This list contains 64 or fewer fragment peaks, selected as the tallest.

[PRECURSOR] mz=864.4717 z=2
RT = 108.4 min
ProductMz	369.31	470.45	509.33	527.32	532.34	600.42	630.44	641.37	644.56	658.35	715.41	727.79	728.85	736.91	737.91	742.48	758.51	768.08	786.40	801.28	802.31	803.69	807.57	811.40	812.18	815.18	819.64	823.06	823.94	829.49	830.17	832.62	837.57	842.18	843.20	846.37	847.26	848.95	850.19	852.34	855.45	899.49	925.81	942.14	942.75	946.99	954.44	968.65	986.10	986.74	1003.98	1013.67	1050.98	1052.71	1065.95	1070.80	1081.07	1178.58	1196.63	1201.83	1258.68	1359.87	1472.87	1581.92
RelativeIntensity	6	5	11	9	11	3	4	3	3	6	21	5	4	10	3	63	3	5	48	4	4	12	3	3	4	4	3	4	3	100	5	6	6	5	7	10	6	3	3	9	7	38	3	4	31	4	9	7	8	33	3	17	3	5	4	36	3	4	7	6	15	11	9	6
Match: [Carbamidomethyl]-VVITGMGALSPIGNDVK (prob. 0.75)
Observed mass: 1726.929 Da
Fragment ions: b3 = 369.31 | b4 = 470.45 | b5-H2O = 509.33 | b5 = 527.32 | y5 = 532.34 | a6 = 630.44 | b6 = 658.35 | b7 = 715.41 | y15^2 = 736.91 | y7 = 742.48 | a8 = 758.51 | b8 = 786.40 | y8-H2O = 811.40 | y8 = 829.49 | b9 = 899.49 | y9 = 942.75 | b10-H2O = 968.65 | b10 = 986.74 | y10 = 1013.67 | y11-H2O = 1052.71 | y11 = 1070.80 | b12-H2O = 1178.58 | b12 = 1196.63 | y12 = 1201.83 | y13 = 1258.68 | y14 = 1359.87 | y15 = 1472.87 | b16 = 1581.92

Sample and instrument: The sample under study is from Staphylococcus aureus subsp. aureus str. Newman. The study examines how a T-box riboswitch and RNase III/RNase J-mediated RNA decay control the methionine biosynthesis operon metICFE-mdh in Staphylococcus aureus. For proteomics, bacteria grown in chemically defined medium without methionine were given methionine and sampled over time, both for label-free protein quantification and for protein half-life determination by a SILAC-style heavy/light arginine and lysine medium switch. Sample details: strain: Newman; material: cells; medium: chemically defined medium without methionine; treatment: methionine addition after methionine deprivation; dose: 10 mM methionine; time: 240 min after methionine addition; method: Orbitrap Elite, label-free. Enzymatic digestion was performed using trypsin. Acquired with CID fragmentation. MS2 resolution: low (0.5 m/z tolerance).